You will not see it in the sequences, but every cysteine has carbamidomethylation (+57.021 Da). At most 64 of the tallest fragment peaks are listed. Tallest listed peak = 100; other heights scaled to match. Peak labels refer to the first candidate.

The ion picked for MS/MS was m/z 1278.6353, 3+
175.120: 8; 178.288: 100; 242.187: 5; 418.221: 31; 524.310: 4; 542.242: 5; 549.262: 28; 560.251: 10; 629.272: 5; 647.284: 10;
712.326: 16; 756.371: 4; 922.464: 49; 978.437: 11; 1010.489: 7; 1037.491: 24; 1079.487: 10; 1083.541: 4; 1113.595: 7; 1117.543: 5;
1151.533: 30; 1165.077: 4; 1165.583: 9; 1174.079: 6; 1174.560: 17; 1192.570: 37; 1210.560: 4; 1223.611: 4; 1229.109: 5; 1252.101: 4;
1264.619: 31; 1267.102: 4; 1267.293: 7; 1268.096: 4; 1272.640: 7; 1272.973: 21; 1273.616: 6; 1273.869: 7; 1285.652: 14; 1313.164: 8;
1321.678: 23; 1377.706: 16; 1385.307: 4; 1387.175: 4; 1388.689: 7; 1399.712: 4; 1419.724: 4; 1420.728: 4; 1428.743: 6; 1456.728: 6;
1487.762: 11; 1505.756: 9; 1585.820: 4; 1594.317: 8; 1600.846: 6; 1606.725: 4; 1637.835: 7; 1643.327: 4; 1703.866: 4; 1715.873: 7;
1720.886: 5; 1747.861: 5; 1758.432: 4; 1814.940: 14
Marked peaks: 175.120 y1 +R; 418.221 y3 +GW; 549.262 y4 +M; 712.326 y5 +Y; 922.464 y7 +PL; 1037.491 y8 +D; 1151.533 y9 +N; 1264.619 y10 +L; 1377.706 y11 +L; 1505.756 y12 +Q; 1747.861 y14 +NQ; 1010.489 y17++ +GTN; 1117.543 y19++ +DV; 1174.079 y20++ +L; 1223.611 y21++ +V; 1321.678 y23++ +PV; 1428.743 y25++ +TL; 1594.317 y28++ +PAY; 1637.835 y29++ +S; 560.251 b6; 647.284 b7 +S; 978.437 b10 +PAY; 1079.487 b11 +T; 1192.570 b12 +L; 1388.689 b14 +PV; 1487.762 b15 +V; 1600.846 b16 +L; 1715.873 b17 +D; 1814.940 b18 +V; 1165.077 y20-H2O++; 1313.164 y23-NH3++; 1585.820 y28-NH3++; 542.242 b6-H2O; 629.272 b7-H2O; 1174.560 b12-H2O; 1272.640 prec-H2O+++; 1272.973 prec-NH3+++; 524.310 int PVVLD; 1165.583 y20-H2O++ iso1
Top hit: TACGGISPAYTLPVVLDVGTNNQQLLNDPLYMGWR
Probability correct: 0.90
Alternatives: none found
Mods: only the fixed ones
Elemental formula: C170H265N45O52S2
Explained intensity: 70%
Cleavages seen: 21 of 34
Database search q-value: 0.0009
Species: Escherichia coli
Stretches of unproven order: T1-I6, P8-Y10, P13-V14, G19-N21, N22-Q23, P29-L30, G33-W34

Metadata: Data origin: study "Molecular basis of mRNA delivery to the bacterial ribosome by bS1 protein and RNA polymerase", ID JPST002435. Material from Escherichia coli was analysed. Sample conditions: fraction: peptide SEC fraction 5. The peptides come from proteins digested with trypsin. Fragmentation by HCD; spectra measured on Orbitrap Fusion Lumos.